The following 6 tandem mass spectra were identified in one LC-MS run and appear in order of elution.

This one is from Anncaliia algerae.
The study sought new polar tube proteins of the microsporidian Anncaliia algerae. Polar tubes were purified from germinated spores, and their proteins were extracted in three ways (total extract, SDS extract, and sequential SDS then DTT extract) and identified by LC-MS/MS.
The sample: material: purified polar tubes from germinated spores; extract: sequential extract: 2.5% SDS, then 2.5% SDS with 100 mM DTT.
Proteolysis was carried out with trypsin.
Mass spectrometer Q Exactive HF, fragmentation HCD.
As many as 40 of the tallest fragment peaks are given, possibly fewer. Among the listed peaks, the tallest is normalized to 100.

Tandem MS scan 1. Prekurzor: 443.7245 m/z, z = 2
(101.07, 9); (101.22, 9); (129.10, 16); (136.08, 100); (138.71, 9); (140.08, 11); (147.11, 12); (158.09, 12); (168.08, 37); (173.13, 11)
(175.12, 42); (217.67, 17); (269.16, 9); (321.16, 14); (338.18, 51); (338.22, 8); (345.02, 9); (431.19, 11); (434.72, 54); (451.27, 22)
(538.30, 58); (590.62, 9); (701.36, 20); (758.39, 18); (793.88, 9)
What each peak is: 175.12 y1 +R; 338.18 y2 +Y; 451.27 y3 +I; 538.30 y4 +S; 701.36 y5 +Y; 758.39 y6 +G; 168.08 b2-H2O; 101.07 a1; 158.09 a2; 321.16 a3; 434.72 precursor-H2O^2; 136.08 imm Y
Peptide call: QGYSIYR
Assignment confidence: almost certain, 99%
Formula: C40H59N11O12
Stretches of unproven order: none

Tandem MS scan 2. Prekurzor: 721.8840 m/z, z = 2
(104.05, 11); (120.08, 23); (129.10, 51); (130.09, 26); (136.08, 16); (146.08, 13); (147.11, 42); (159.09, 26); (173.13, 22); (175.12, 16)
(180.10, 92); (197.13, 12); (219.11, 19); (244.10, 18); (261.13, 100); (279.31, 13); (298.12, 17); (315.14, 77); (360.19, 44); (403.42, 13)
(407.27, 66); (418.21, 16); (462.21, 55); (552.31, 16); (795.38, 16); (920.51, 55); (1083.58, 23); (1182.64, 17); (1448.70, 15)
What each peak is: 147.11 y1 +K; 552.31 y4 +LEY; 920.51 y8; 1083.58 y9 +Y; 1182.64 y10 +V; 261.13 b2 +IM[Oxidation]; 360.19 b3 +V; 129.10 y1-H2O; 130.09 y1-NH3; 197.13 b2-CH4SO; 104.05 imm M; 136.08 imm Y
Peptide call: IM[Oxidation]VYPSALLEYK
Assignment confidence: highly likely, 90%
Formula: C68H107N13O19S
Stretches of unproven order: I1-M2, P5-L8, L9-Y11

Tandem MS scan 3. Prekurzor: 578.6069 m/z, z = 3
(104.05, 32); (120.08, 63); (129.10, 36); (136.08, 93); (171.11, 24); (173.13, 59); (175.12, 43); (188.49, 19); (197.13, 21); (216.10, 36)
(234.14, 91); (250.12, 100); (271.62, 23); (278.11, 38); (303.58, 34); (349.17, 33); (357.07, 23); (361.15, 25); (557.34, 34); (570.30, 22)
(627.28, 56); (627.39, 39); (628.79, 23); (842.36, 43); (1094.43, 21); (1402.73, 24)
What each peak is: 234.14 y2 +SK; 349.17 y3 +D; 627.28 y5 +MF; 842.36 y7 +SQ; 628.79 y11^2; 278.11 b2 +NY; 129.10 y1-H2O; 361.15 b3-H2O; 250.12 a2; 171.11 internal-VA; 216.10 internal-SQ; 104.05 imm M; 120.08 imm F; 136.08 imm Y
Peptide call: NYTVAELTSQMFDSK
Assignment confidence: highly likely, 90%
Formula: C75H116N18O27S
Stretches of unproven order: N1-Y2, T3-V4, A5-T8, S9-Q10, M11-F12, S14-K15

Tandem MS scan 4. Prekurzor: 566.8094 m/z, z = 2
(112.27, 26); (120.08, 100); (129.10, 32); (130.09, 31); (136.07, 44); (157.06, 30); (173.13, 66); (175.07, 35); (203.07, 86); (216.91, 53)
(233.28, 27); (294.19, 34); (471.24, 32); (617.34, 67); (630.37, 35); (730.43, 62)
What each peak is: 617.34 y5; 730.43 y6 +L; 203.07 b2 +SD; 129.10 y1-H2O; 130.09 y1-NH3; 175.07 a2; 471.24 internal-LLDE
Peptide call: SDSLLDELIK
Assignment confidence: highly likely, 90%
Formula: C49H85N11O19
Stretches of unproven order: S1-D2, S3-L4, D6-K10

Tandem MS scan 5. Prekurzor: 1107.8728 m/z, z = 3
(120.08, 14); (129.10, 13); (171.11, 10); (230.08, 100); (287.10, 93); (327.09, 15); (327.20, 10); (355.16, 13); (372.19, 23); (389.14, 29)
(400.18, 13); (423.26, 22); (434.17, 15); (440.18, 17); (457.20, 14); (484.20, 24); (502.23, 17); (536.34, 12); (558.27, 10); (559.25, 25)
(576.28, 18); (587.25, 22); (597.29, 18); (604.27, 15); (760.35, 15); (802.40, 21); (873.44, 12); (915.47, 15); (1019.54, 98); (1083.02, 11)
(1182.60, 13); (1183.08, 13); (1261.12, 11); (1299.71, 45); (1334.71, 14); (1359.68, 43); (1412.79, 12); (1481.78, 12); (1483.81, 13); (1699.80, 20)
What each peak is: 423.26 y3 +YLK; 536.34 y4 +I; 1019.54 y9; 1334.71 y12 +TTI; 1481.78 y13 +F; 1359.68 y25^2; 230.08 b2 +ND; 287.10 b3 +G; 400.18 b4 +I; 457.20 b5 +G; 604.27 b6 +F; 129.10 y1-H2O; 440.18 b5-NH3; 587.25 b6-NH3; 372.19 a4; 576.28 a6; 171.11 internal-GI; 484.20 internal-PGAEE; 597.29 internal-PGAEEI; 120.08 imm F
Peptide call: NDGIGFPTGVSINEC[Carbamidomethyl]AAHFTTIPGAEEIYLK
Assignment confidence: highly likely, 90%
Formula: C148H225N37O48S
Stretches of unproven order: N1-D2, P7-H18, T20-I22, P23-E27, Y29-K31

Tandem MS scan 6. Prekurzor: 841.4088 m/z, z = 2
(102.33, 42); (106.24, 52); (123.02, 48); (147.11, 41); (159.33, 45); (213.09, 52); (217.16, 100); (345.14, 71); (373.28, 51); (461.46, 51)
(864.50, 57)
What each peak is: 147.11 y1 +K; 373.28 y3 +LL; 864.50 y7; 345.14 b3 +[Acetyl]-STN; 213.09 b2-H2O
Peptide call: [Acetyl]-STNYFYFESQLLK
Assignment confidence: highly likely, 90%
Formula: C80H112N16O24
Stretches of unproven order: S1-N3, Y4-Y6, F7-Q10